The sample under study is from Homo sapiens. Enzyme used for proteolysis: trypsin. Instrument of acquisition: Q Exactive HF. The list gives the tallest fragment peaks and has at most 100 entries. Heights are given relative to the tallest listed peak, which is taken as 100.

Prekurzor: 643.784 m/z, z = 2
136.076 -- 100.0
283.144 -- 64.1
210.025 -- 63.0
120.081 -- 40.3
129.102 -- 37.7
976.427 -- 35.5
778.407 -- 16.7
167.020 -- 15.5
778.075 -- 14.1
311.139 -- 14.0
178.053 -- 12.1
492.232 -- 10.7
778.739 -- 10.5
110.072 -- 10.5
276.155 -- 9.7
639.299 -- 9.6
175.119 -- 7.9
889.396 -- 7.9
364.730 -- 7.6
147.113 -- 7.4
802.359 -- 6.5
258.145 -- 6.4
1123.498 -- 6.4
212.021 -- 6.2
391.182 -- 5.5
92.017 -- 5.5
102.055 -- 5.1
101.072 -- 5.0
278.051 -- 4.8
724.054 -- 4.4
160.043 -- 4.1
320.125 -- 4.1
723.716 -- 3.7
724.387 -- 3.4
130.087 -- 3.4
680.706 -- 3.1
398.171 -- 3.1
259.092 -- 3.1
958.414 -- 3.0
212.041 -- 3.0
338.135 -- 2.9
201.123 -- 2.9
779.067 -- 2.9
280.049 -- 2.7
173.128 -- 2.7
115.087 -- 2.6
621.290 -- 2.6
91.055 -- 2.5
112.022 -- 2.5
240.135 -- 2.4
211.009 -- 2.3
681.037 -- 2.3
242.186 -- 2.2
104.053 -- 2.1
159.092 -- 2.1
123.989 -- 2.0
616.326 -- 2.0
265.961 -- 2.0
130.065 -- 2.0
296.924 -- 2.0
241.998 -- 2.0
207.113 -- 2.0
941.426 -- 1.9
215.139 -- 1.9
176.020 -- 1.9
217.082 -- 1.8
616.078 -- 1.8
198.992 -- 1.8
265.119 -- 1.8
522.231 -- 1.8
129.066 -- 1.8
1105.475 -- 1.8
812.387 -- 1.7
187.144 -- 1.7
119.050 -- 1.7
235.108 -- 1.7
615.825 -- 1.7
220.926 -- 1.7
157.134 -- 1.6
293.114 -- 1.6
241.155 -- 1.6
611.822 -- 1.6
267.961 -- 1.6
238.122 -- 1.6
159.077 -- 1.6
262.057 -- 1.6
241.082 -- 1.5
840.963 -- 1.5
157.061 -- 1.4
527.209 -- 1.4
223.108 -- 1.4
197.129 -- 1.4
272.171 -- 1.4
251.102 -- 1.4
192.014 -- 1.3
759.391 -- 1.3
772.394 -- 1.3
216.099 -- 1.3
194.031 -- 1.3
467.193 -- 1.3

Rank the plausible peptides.
1. YFSSYFTDEK: confident

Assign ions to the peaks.
imm(E) 102.055
imm(F) 120.081
y1-H2O 129.102
y1-NH3 130.087
imm(Y) 136.076
y1 147.113
int(FS-CO) 207.113
int(TD) 217.082
int(SY-CO) 223.108
int(FS) 235.108
int(SY) 251.102
y2-H2O 258.145
y2 276.155
a2 283.144
b2 311.139
int(SSY-H2O) 320.125
int(SSY) 338.135
y3 391.182
b3 398.171
b4-H2O 467.193
y4 492.232
y5-H2O 621.290
y5 639.299
y6 802.359
y7 889.396
y8-H2O 958.414
y8 976.427
y9-H2O 1105.475
y9 1123.498